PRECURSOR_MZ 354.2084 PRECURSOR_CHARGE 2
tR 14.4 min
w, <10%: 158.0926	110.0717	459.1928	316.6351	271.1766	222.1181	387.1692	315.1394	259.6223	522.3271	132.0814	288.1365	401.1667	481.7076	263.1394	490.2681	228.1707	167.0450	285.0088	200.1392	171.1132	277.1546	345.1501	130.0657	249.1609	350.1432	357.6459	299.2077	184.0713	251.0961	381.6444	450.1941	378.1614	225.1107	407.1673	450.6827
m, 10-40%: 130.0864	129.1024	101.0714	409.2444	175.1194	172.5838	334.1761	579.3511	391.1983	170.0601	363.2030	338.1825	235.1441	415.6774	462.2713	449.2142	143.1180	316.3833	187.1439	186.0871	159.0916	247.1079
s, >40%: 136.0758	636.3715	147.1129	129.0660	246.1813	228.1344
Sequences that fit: {"AGGLYVK": "99%"}
Modified residues: none
Formula: C33H54N8O9
Calculated mass: 706.4014 Da
Mass error: +1.2 ppm
Bonds covered: 6 of 6
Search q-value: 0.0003
Species: Salmo salar
Precursor neutral mass: 706.402 Da
Order not fixed by the main ion series: none
Annotation:
y1: 147.1129
y2: 246.1813
y3: 409.2444
y4: 522.3271
y5: 579.3511
y6: 636.3715
b2: 129.0660
b3: 186.0871
y1-18: 129.1024
y1-17: 130.0864
y2-18: 228.1707
a2: 101.0714
a3: 158.0926
internal GL-28: 143.1180
internal GL: 171.1132
internal GGL: 228.1344
internal YV-28: 235.1441
internal LY-28: 249.1609
internal YV: 263.1394
internal LY: 277.1546
internal GLY: 334.1761
internal GGLY: 391.1983
Y immonium: 136.0758

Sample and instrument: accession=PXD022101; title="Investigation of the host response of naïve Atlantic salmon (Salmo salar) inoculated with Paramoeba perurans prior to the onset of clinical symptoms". Biological source: Salmo salar. Experimental condition: material: blood serum. Digestion protease: trypsin. The measurements used Q Exactive as the mass spectrometer and HCD for fragmentation.